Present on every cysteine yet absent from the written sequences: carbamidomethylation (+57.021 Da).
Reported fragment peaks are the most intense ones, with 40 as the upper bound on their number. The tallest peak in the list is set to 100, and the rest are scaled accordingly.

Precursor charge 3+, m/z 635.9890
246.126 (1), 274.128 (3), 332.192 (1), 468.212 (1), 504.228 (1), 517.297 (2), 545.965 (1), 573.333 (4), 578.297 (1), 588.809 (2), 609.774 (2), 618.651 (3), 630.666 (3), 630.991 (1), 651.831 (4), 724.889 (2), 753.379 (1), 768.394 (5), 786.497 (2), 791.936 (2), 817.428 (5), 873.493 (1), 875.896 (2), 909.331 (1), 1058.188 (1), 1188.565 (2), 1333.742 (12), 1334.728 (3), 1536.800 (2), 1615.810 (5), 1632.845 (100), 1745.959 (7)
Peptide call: CLPSDPADQHLVQLANK (confidence 90%)
Formula: C81H132N24O27S; Intensity explained: 72%; Bond coverage: 6 of 16; Precursor neutral mass: 1904.945 Da
Labelled peaks: 246.13 (a2) | 332.19 (y3) | 468.21 (internal PSDPA) | 517.30 (y9-NH3++) | 573.33 (y5) | 724.89 (y13++) | 768.39 (y14++) | 1333.74 (y12) | 1615.81 (y15-NH3) | 1632.85 (y15)

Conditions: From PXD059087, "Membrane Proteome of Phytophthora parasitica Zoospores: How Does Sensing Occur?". The sample comes from Phytophthora nicotianae. Recorded for this sample: material: zoospore flagella membrane fraction; time: zoospore stage; medium: V8 liquid medium, then 2% water agar for 7 days, zoospores released in water; extract: membrane-enriched (Mem-PER), SDS-PAGE gel band in-gel tryptic digest. Protease used: trypsin. The peptides were measured on timsTOF Pro.